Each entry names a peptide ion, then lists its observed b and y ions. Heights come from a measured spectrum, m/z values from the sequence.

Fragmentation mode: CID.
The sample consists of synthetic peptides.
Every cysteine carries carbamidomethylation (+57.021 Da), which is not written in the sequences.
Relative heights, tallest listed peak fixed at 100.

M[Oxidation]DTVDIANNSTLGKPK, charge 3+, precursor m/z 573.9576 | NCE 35
'244.166' '7' y2
'263.070' '26' b2
'364.117' '5' b3
'422.748' '3' y8^2
'429.282' '9' y4
'463.186' '2' b4
'479.769' '12' y9^2
'515.288' '36' y10^2
'542.366' '9' y5
'629.344' '86' y12^2
'643.414' '10' y6
'678.878' '71' y13^2
'691.297' '3' b6
'729.402' '100' y14^2
'730.446' '10' y7
'787.380' '33' b15^2
'844.489' '3' y8
'958.532' '2' y9

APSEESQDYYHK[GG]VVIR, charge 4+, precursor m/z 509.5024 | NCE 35
'169.097' '4' b2
'175.119' '1' y1
'243.674' '1' y4^2
'256.129' '1' b3
'288.203' '3' y2
'385.172' '3' b4
'387.271' '10' y3
'397.893' '10' y8^3
'433.272' '11' y6^2
'436.235' '9' y9^3
'478.921' '8' y10^3
'486.340' '8' y4
'514.214' '5' b5
'514.804' '10' y7^2
'517.223' '1' b12^3
'550.246' '1' b13^3
'550.946' '2' y12^3
'583.269' '9' b14^3
'596.335' '39' y8^2
'601.246' '6' b6
'622.971' '48' y14^3
'654.262' '100' b11^2
'655.322' '22' y15^3
'717.878' '7' y10^2
'728.478' '4' y5
'729.305' '4' b7
'761.394' '6' y11^2
'825.915' '12' y12^2
'844.332' '8' b8

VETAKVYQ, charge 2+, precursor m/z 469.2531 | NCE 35
'147.076' '4' y1
'229.118' '46' b2
'310.140' '6' y2
'330.166' '5' b3
'355.198' '2' y6^2
'401.203' '2' b4
'409.208' '2' y3
'419.719' '1' y7^2
'529.298' '1' b5
'537.303' '5' y4
'608.340' '8' y5
'628.366' '4' b6
'709.388' '100' y6
'791.430' '11' b7
'838.430' '4' y7

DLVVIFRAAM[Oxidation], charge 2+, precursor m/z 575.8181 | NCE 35
'166.053' '6' y1
'229.118' '25' b2
'237.090' '10' y2
'308.127' '12' y3
'328.187' '56' b3
'362.694' '2' y6^2
'412.228' '6' y7^2
'427.255' '50' b4
'457.777' '7' b8^2
'461.763' '22' y8^2
'464.229' '23' y4
'493.295' '3' b9^2
'540.339' '70' b5
'611.297' '89' y5
'687.408' '21' b6
'724.381' '100' y6
'823.449' '99' y7
'843.509' '29' b7
'914.546' '20' b8
'922.518' '10' y8
'985.583' '64' b9